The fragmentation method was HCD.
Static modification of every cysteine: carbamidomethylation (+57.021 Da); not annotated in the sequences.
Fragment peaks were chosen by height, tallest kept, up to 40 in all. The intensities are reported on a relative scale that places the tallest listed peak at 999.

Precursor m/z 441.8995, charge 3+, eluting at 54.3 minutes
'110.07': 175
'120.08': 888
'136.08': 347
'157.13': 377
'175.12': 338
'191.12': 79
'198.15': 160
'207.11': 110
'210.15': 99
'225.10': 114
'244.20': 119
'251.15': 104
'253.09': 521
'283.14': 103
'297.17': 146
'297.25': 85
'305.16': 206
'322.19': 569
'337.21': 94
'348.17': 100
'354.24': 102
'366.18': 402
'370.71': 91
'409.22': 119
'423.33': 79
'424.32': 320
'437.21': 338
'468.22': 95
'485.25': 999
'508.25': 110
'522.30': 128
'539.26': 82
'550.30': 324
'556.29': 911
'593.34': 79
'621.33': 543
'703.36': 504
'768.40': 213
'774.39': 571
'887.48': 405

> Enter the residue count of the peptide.
11 amino acid residues.

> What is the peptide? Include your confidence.
ALDHLAFAYFR
Estimated probability: 0.99

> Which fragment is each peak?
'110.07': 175 imm H
'120.08': 888 imm F
'136.08': 347 imm Y
'157.13': 377 a2
'175.12': 338 y1
'191.12': 79 ?
'198.15': 160 ?
'207.11': 110 ?
'210.15': 99 ?
'225.10': 114 int. DH-CO
'244.20': 119 ?
'251.15': 104 int. HL
'253.09': 521 int. DH
'283.14': 103 ?
'297.17': 146 ?
'297.25': 85 ?
'305.16': 206 y2-NH3
'322.19': 569 y2
'337.21': 94 ?
'348.17': 100 ?
'354.24': 102 ?
'366.18': 402 int. LDH
'370.71': 91 ?
'409.22': 119 a4
'423.33': 79 ?
'424.32': 320 ?
'437.21': 338 b4
'468.22': 95 y3-NH3
'485.25': 999 y3
'508.25': 110 ?
'522.30': 128 a5
'539.26': 82 y4-NH3
'550.30': 324 b5
'556.29': 911 y4
'593.34': 79 a6
'621.33': 543 b6
'703.36': 504 y5
'768.40': 213 b7
'774.39': 571 y6
'887.48': 405 y7

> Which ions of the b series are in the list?
b4, b5, b6 and b7.

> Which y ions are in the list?
y1, y2, y3, y4, y5, y6 and y7.

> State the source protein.
Prolyl 4-hydroxylase subunit alpha-3 (P4HA3, Q7Z4N8), residues 229 to 239.

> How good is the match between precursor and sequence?
m/z calculated: 441.8997. Resulting error: -0.4 ppm.